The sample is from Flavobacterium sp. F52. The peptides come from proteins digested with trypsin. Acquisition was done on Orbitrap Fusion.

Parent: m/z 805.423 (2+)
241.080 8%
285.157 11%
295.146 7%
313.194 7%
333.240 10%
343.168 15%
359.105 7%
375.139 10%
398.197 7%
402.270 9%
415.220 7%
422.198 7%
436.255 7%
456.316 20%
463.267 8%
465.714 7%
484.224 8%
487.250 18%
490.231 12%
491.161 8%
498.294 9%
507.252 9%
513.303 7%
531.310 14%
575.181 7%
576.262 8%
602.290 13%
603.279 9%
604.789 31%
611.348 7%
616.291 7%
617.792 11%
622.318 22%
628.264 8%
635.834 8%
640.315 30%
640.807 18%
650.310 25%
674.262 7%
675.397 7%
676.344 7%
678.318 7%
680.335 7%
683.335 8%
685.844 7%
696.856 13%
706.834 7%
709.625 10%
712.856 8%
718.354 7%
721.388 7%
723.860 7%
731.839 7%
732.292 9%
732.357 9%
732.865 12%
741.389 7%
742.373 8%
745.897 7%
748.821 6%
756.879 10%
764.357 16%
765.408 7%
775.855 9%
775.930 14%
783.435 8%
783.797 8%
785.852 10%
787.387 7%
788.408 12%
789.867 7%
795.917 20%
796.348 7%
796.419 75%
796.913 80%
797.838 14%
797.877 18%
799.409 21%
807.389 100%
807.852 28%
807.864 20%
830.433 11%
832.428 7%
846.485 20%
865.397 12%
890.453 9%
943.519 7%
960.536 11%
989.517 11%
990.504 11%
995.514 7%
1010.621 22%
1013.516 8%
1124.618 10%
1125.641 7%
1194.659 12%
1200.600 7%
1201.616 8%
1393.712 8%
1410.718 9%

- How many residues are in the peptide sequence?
  The peptide is 15 residues long.

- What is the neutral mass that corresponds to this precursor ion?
  Neutral mass: 1608.831 Da; formula: (m/z − 1.00728) × 2.

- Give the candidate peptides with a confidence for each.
  KATDAYNTTIEAIAK [0.99]

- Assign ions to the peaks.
  b4-H2O: 398.197
y4: 402.270
int TIEA: 415.220
b5: 487.250
y5-H2O: 513.303
y5: 531.310
b11^2: 604.789
a6: 622.318
b12^2: 640.315
b6: 650.310
b13^2: 696.856
b14-NH3^2: 723.860
y14-NH3^2: 732.865
y14^2: 741.389
b7: 764.357
p-H2O^2: 796.419
p-NH3^2: 796.913
y8: 846.485
b8: 865.397
y9-NH3: 943.519
y9: 960.536
y11: 1194.659
y13-NH3: 1393.712
y13: 1410.718